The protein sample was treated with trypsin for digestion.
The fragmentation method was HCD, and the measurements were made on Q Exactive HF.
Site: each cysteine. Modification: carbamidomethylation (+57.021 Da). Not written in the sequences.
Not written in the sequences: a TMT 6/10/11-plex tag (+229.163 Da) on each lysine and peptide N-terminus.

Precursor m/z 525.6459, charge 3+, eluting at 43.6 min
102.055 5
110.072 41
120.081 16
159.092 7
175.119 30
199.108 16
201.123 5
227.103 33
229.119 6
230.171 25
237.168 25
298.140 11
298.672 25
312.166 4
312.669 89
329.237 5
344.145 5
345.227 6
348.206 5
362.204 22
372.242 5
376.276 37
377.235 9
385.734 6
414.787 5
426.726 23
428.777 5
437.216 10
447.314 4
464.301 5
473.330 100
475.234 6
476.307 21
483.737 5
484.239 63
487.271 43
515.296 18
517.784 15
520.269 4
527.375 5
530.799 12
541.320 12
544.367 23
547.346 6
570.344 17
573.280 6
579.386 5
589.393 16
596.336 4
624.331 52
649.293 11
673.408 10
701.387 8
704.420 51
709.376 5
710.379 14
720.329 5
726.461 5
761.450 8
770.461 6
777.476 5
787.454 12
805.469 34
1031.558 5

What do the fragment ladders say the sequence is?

The precursor at m/z 525.6459 with charge 3+ has a neutral mass of 1573.916 Da.

From the C-terminus, the y series, with water plus one proton (19.018) as its origin:
y1 376.276: +357.258 = K(+229.16)
y2 473.330: +97.054 = P
y3 544.367: +71.037 = A
y4 673.408: +129.041 = E
y5 770.461: +97.053 = P
What remains between the final y ion and the whole peptide (MH+)? 804.46 = a stretch that the mass alone does not identify

The b series goes from the N-terminus, and its starting value is a proton (1.007):
b1 377.235: +376.228 = F with the terminal +229.16
b2 476.307: +99.072 = V
b3 589.393: +113.086 = L/I
b4 704.420: +115.027 = D
b5 805.469: +101.049 = T
b7 1031.558: +226.089 = possibly E + P (order not shown)
Final b -> MH+ less water: 525.35 = a stretch that the mass alone does not identify

Peptide matched to the spectrum: FVIDTPEAPK, computed mass 1573.912 Da. These steps cannot tell L from I.

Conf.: 0.99
What each peak is: y2 = 473.330 | b4 = 704.420 | y1 = 376.276 | b5 = 805.469 | y2²⁺ = 237.168 | intact tag = 230.171 | y3 = 544.367 | b2 = 476.307 | b3 = 589.393 | imm(F) = 120.081 | b5-H2O = 787.454 | PEA internal = 298.140 | y4 = 673.408 | b1 = 377.235 | y5 = 770.461 | y5²⁺ = 385.734 | b7 = 1031.558 | a5 = 777.476 | imm(E) = 102.055